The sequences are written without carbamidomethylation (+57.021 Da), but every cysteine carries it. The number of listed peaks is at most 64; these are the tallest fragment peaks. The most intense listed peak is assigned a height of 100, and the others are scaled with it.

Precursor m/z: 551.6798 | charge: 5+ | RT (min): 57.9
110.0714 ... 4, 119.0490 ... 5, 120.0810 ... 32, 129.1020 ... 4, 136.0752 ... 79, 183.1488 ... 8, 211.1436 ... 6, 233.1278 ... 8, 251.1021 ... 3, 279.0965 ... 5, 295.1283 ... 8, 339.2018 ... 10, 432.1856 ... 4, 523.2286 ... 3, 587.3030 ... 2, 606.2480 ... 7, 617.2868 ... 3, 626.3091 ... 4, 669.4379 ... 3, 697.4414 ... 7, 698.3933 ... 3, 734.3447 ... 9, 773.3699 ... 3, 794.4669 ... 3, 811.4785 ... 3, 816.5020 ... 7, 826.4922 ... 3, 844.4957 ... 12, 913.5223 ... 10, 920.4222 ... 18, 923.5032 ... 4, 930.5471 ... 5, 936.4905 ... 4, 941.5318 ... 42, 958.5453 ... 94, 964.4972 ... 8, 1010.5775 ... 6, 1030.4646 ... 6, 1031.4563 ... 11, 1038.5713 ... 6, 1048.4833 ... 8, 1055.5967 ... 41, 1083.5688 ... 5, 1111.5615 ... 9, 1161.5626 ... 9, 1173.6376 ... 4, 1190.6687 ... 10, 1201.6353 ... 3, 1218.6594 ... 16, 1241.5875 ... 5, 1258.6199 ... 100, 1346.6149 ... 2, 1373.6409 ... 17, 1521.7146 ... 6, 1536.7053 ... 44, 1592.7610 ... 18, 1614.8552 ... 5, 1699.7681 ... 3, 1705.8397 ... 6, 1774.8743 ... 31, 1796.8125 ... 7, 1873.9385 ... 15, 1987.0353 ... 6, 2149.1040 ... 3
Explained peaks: y(2) 295.1283 | y(3) 432.1856 | y(5) 606.2480 | y(6) 734.3447 | y(7) 920.4222 | y(8) 1048.4833 | y(9) 1161.5626 | y(10) 1258.6199 | y(11) 1373.6409 | y(12) 1536.7053 | y(13) 1699.7681 | y(14) 1796.8125 | b(7) 844.4957 | b(8) 958.5453 | b(9) 1055.5967 | b(10) 1218.6594 | b(17) 2149.1040 | y(8)-H2O 1030.4646 | y(8)-NH3 1031.4563 | y(10)-NH3 1241.5875 | b(7)-H2O 826.4922 | b(9)-NH3 1038.5713 | b(10)-NH3 1201.6353 | a(7) 816.5020 | a(8) 930.5471 | a(10) 1190.6687 | internal PL-CO 183.1488 | internal PL 211.1436 | internal YD-CO 251.1021 | internal YD 279.0965 | internal PLQ 339.2018 | Imm-H 110.0714 | Imm-F 120.0810 | Imm-Y 136.0752
Ranking:
* KRLGELFNPYYDPLQWKSSHFE	confident
Calculated monoisotopic mass: 2753.3602 Da
Error: +0.9 ppm
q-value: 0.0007
Protein match: Secretogranin-1 (CHGB, P05060)
Position in protein: 516-537
Organism: Homo sapiens
Neutral mass: 2753.363 Da

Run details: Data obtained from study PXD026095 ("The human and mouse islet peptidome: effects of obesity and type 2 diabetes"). The study covers Homo sapiens and Mus musculus. Measurement was carried out with no protease digestion. These spectra were measured on Q Exactive.